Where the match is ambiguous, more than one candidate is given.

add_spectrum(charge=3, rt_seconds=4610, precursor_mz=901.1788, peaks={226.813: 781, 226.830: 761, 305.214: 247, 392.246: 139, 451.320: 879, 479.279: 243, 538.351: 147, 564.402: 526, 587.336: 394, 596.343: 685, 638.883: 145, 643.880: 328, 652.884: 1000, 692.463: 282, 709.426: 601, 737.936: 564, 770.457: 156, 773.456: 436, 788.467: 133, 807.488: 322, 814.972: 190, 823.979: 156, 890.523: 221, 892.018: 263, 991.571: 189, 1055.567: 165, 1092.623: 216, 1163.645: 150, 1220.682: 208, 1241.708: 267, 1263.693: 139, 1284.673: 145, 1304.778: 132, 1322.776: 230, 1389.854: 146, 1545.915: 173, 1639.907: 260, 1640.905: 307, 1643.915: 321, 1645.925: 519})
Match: (tmtpro)-RQPFVASTLLGATTM(ox)DQLK(tmtpro)
Probability correct: 99%
Next best: -
Error: +0.6 ppm
Intensity explained: 60%
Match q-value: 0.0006
Measured neutral mass: 2700.515 Da
Order taken from the database: R1-T8, T14-M15
What each peak is: 305.214 whole tag, 451.320 y(1), 564.402 y(2), 587.336 b(8)-H2O²⁺, 596.343 b(8)²⁺, 643.880 b(9)-H2O²⁺, 652.884 b(9)²⁺, 692.463 y(3), 709.426 b(10)²⁺, 737.936 b(11)²⁺, 773.456 b(12)²⁺, 807.488 y(4), 814.972 b(13)-H2O²⁺, 823.979 b(13)²⁺, 890.523 y(5)-CH4SO, 991.571 y(6)-CH4SO, 1055.567 y(6), 1092.623 y(7)-CH4SO, 1220.682 y(9)-CH4SO, 1284.673 y(9), 1545.915 b(12)

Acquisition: The protease used was trypsin. The mass spectrometer was Orbitrap Fusion Lumos.